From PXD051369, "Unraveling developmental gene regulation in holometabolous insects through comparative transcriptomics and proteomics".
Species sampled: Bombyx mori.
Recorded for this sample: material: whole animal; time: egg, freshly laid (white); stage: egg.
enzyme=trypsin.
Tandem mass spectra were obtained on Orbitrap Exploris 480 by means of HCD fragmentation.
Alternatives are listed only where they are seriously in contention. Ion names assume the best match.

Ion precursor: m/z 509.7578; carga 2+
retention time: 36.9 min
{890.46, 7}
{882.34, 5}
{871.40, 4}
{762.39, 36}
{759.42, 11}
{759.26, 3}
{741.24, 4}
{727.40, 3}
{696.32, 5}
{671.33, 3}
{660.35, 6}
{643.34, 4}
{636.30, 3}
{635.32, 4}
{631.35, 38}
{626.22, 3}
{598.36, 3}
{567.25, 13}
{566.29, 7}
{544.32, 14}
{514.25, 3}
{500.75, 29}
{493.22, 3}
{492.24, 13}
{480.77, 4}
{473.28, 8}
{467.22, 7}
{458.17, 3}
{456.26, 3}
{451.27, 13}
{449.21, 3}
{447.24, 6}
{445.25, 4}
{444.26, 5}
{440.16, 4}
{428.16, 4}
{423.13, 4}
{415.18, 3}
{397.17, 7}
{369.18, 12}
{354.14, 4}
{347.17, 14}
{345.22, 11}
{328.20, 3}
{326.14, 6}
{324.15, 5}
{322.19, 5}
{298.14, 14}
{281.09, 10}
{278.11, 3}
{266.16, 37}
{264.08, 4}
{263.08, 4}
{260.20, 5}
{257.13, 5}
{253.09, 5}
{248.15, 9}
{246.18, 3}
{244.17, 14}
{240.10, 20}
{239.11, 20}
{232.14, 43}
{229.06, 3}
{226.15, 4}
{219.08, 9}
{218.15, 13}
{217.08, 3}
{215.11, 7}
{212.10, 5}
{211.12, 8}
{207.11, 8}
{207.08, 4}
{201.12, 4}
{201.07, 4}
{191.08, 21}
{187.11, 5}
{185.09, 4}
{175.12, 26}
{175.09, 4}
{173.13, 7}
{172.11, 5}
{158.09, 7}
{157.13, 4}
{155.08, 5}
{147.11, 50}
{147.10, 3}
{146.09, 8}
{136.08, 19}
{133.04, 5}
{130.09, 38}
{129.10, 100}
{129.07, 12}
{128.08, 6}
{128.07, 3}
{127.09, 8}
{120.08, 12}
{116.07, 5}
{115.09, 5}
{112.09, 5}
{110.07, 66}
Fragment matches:
m/z 232.14: y2+
m/z 631.35: y6+
m/z 762.39: y7+
m/z 500.75: precursor-H2O++
m/z 175.12: y1+
m/z 240.10: b2-NH3+
m/z 239.11: b2-H2O+
m/z 544.32: y5+
m/z 345.22: y3+
m/z 473.28: y4+
m/z 890.46: y8+
m/z 215.11: y2-NH3+
m/z 158.09: y1-NH3+
m/z 112.09: immonium R-NH3
m/z 257.13: b2+
m/z 458.17: b4-NH3+
m/z 456.26: y4-NH3+
m/z 328.20: y3-NH3+
Peptide: QQMSAQLGR [99%]
Elemental formula: C40H71N15O14S
Calculated monoisotopic mass: 1017.5026 Da
Mass error: -1.5 ppm
Explained intensity: 27%
Bonds covered: 8 of 8
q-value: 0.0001
Observed mass: 1017.501 Da